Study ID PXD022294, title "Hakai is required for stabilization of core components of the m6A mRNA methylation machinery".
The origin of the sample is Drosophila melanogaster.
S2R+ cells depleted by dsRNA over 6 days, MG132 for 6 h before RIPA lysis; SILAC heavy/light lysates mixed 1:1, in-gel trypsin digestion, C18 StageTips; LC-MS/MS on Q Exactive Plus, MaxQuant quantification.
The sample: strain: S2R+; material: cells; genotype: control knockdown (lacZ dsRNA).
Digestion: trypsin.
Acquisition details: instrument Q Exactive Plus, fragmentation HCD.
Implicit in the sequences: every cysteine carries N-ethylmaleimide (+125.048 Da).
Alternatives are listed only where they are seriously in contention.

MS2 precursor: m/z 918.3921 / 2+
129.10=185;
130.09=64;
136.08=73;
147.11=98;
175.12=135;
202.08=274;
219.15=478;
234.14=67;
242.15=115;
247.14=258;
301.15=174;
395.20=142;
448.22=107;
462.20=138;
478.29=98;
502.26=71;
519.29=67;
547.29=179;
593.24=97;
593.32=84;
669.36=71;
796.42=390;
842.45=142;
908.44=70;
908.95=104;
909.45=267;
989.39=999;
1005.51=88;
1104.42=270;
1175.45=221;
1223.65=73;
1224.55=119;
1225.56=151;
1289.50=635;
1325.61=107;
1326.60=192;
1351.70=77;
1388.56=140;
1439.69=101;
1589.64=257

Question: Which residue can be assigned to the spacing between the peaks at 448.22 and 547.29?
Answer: It works out to 99.07, which fits valine (V) (residue mass 99.07).

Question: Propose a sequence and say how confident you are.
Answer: FVSNVNADPCAMCSK (99%)

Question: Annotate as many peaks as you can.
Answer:
  147.11 y1
  234.14 y2
  462.20 y3
  593.24 y4
  989.39 y7
  1104.42 y8
  1175.45 y9
  1289.50 y10
  1388.56 y11
  1589.64 y13
  247.14 b2
  448.22 b4
  547.29 b5
  129.10 y1-H2O
  130.09 y1-NH3
  219.15 a2
  519.29 a5
  202.08 int SN
  301.15 int VSN

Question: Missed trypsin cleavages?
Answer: Zero.

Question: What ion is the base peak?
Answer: Peak at m/z 989.39, assigned y7: the last 7 residues (PCAMCSK), charge 1+.

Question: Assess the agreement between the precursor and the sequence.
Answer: Compared with the calculated m/z (918.3917), the error amounts to +0.4 ppm.

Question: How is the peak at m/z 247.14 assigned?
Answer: Ion: b2. m/z: 247.14. Corresponds to the first 2 residues (FV), charge 1+.